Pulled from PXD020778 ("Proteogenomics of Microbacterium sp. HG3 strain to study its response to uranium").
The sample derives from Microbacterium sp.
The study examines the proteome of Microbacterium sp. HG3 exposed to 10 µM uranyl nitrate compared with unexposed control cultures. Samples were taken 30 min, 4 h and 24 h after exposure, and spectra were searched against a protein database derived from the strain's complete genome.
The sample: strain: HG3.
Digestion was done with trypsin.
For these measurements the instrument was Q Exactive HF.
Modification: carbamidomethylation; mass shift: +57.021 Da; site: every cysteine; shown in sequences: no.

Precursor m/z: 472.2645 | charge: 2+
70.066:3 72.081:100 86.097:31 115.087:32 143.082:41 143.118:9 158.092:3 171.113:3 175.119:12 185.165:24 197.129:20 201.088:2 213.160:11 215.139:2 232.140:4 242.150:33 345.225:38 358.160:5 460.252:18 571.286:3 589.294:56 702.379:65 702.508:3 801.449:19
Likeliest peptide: AAVLEDLGR
Match confidence: very strong
Modifications: none; Elemental formula: C40H70N12O14; Theoretical neutral mass: 942.5134 Da; Bond coverage: 7 of 8; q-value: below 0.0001; Precursor neutral mass: 942.514 Da; Residues the ladder does not order: none
What each peak is: 72.081 (immonium V) | 86.097 (immonium L/I) | 115.087 (a2+) | 143.082 (b2+) | 143.118 (internal AV-CO) | 158.092 (y1-NH3+) | 171.113 (internal AV) | 175.119 (y1+) | 185.165 (internal VL-CO) | 213.160 (internal VL) | 232.140 (y2+) | 242.150 (b3+) | 345.225 (y3+) | 358.160 (internal LED) | 460.252 (y4+) | 571.286 (y5-H2O+) | 589.294 (y5+) | 702.379 (y6+) | 801.449 (y7+)